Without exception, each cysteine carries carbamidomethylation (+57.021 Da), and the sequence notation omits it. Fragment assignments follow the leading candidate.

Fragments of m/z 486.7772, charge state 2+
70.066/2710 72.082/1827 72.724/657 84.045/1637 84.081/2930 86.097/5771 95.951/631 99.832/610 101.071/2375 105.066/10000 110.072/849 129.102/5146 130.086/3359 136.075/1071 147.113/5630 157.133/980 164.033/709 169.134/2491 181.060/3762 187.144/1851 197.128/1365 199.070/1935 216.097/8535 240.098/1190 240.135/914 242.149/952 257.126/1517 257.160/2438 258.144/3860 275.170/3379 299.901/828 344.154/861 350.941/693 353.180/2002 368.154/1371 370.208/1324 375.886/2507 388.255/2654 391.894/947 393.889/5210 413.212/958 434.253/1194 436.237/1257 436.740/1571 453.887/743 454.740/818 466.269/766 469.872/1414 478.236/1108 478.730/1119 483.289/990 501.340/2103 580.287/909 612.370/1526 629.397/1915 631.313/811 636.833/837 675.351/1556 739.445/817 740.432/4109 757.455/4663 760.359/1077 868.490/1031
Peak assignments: y1 147.113 | y2 275.170 | y3 388.255 | y4 501.340 | y5 629.397 | y6 757.455 | b2 216.097 | b3 344.154 | y1-H2O 129.102 | y1-NH3 130.086 | y2-H2O 257.160 | y2-NH3 258.144 | y5-NH3 612.370 | y6-NH3 740.432 | y7-NH3 868.490 | b2-NH3 199.070 | int. QQL 370.208 | int. QQLI 483.289 | imm. Q-NH3 84.045 | imm. K-NH3 84.081 | imm. L/I 86.097 | imm. Q 101.071
Best hit: SQQQLIQK
Estimated confidence: 99%
Alternative assignments: none close
Modifications: none; Formula: C41H73N13O14; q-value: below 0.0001; From protein: Pyruvate carboxylase (BATR1942_05205, A0ABM5LVT0); Protein positions: 2-9; Species: Bacillus atrophaeus; Observed mass: 971.540 Da; Residues the ladder does not order: S1-Q2

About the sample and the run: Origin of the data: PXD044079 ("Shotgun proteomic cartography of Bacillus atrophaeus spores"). Sample origin: Bacillus atrophaeus ATCC 9372. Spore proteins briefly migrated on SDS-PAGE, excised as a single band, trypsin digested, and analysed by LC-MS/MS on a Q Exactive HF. Protease for the digest: trypsin. The mass spectrometer used for acquisition was Q Exactive HF.